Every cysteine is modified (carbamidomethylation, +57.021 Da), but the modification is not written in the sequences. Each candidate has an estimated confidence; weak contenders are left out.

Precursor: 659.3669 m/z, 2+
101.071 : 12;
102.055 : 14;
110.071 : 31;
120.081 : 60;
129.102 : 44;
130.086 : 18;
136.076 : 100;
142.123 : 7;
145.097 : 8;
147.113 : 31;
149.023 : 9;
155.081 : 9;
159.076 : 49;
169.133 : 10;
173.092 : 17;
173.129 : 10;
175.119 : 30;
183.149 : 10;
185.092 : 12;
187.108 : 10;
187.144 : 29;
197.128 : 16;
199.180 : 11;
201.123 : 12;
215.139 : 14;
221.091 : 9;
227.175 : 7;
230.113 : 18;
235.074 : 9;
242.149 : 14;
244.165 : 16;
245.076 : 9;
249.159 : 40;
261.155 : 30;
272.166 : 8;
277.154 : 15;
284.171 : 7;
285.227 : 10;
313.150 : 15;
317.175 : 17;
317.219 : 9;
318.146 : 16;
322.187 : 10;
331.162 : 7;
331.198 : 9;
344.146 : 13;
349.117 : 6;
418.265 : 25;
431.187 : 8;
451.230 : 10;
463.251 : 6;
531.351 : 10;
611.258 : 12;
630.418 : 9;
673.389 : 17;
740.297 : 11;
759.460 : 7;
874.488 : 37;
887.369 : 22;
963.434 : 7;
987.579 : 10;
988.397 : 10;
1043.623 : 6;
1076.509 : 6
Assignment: TGIVSIISASQNK
Estimated confidence: high
PTMs: none | Chemical formula: C56H100N16O20 | Explained intensity: 19% | Bond coverage: 4 of 12 | From protein: ANK_REP_REGION domain-containing protein (A0A5K4FF85) | Residues: 554-566 | Organism: Schistosoma mansoni | Order taken from the database: T1-G2, V4-Q11
Marked peaks: 101.07: imm Q, 129.10: y1-H2O, 130.09: y1-NH3, 147.11: y1, 159.08: b2, 244.17: a3, 261.16: y2, 272.17: b3

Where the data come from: Sample: Schistosoma mansoni. Sample conditions: material: male posterior third (back end); time: adult, 45 days after mouse infection; sex: male. The digest was prepared with trypsin.